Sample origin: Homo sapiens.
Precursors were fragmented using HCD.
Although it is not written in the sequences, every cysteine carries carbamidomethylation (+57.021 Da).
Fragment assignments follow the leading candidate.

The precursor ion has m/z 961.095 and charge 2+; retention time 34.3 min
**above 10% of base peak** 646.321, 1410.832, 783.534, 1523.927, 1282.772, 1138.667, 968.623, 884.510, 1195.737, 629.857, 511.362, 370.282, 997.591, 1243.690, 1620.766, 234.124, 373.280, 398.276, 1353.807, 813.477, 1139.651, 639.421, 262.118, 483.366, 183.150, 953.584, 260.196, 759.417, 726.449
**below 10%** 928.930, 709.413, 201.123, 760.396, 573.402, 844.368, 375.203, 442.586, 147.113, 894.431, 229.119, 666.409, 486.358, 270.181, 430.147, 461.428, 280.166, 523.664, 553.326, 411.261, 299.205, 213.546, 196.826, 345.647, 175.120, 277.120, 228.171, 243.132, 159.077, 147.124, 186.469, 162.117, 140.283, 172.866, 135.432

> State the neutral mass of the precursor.
Mass (neutral) 1920.175 Da, computed as (m/z − 1.00728) × 2.

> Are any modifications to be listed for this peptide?
No.

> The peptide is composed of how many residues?
Residues: 20.

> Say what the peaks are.
y1+ 147.113, int. AS 159.077, int. LS 201.123, b2+ 228.171, y2+ 260.196, int. VAV 270.181, b3+ 299.205, a4+ 370.282, y3+ 373.280, b4+ 398.276, int. PLSL 411.261, a5+ 483.366, y4+ 486.358, b5+ 511.362, y5+ 573.402, b7+ 639.421, b8-NH3+ 709.413, b8+ 726.449, y7+ 783.534, b11+ 953.584, y9+ 968.623, b13+ 1138.667, y12+ 1195.737, y13+ 1282.772, y14+ 1353.807, y15+ 1410.832, y16+ 1523.927

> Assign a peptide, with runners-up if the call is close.
1) KVAVLGASGGIGQPLSLLLK [confident]

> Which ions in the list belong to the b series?
b2, b3, b4, b5, b7, b8, b11 and b13.

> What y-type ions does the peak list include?
y1, y2, y3, y4, y5, y7, y9, y12, y13, y14, y15 and y16.